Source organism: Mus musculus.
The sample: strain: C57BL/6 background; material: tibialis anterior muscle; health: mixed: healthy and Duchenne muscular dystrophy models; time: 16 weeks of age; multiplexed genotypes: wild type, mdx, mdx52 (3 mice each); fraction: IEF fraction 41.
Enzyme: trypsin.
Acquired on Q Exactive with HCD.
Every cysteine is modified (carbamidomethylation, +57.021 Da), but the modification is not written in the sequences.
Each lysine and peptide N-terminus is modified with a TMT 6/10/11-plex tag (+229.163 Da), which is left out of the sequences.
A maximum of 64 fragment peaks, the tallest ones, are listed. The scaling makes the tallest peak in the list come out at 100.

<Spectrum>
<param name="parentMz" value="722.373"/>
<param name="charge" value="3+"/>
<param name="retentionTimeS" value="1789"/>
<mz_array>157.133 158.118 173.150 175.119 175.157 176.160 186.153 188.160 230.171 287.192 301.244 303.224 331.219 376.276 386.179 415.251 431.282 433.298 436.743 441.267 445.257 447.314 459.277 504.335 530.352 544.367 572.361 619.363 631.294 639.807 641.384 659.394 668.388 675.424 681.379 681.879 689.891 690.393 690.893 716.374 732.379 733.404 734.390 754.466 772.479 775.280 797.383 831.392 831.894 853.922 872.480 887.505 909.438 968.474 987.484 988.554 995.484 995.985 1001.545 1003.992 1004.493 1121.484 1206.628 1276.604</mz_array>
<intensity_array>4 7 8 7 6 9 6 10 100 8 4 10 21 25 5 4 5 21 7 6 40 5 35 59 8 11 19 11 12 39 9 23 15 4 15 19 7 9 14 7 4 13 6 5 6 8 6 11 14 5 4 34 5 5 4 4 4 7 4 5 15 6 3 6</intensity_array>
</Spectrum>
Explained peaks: 230.17: cleaved tag | 303.22: a1 | 331.22: b1 | 376.28: y1 | 386.18: DRN internal | 431.28: a2 | 433.30: y2 | 436.74: y6-NH3^2 | 441.27: b2-H2O | 445.26: y6^2 | 459.28: b2 | 504.34: y3 | 544.37: a3 | 572.36: b3 | 619.36: y4 | 631.29: y9-NH3^2 | 639.81: y9^2 | 641.38: b4-H2O | 659.39: b4 | 716.37: precursor-H2O^3 | 733.40: y5 | 754.47: b5-H2O | 772.48: b5 | 797.38: y12^2 | 831.39: b12^2 | 831.89: b12^2 13C | 853.92: y13^2 | 872.48: y6-NH3 | 887.51: b6 | 909.44: y14-NH3^2 | 1001.55: b7 | 1276.60: b9
Match: TQLSIDNCDRNDAGK
Est. probability: 0.99
Competing matches: nothing close
PTMs: only the fixed ones | Elemental formula: C82[13C]8H151N25[15N]2O32S | Matched intensity: 71% | Bonds covered: 13 of 14 | Organism: Mus musculus | Termini: one end was not made by the enzyme | Stretches of unproven order: C8-D9